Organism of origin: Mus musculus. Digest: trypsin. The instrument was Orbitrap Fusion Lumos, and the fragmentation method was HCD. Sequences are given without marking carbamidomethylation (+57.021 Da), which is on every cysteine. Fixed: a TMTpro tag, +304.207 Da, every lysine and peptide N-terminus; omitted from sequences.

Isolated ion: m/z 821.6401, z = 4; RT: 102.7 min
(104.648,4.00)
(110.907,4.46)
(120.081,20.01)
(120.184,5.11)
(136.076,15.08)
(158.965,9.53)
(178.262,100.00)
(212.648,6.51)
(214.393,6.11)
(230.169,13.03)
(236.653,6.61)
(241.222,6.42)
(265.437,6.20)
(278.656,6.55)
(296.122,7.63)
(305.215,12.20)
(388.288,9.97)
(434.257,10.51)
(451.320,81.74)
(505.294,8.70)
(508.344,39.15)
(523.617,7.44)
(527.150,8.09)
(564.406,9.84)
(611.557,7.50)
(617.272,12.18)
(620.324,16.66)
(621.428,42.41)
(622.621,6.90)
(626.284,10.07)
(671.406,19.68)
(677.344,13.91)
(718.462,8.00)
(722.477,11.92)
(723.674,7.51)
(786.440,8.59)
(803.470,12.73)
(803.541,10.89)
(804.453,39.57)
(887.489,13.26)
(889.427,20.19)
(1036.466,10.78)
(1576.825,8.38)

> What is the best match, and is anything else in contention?
- Q[Deamidated]ADGPDM[Oxidation]QSLFTQYFQSMTDYGK, probable

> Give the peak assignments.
[(451.32, "y1"), (508.34, "y2"), (889.43, "b6"), (120.08, "imm(F)"), (671.41, "y3"), (620.32, "b3"), (136.08, "imm(Y)"), (677.34, "b4"), (887.49, "y5"), (305.22, "whole tag"), (1036.47, "b7"), (434.26, "b1"), (505.29, "b2"), (786.44, "y4")]

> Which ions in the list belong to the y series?
y1, y2, y3, y4 and y5.

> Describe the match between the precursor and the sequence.
m/z calculated: 821.6409. Resulting error: -1.0 ppm.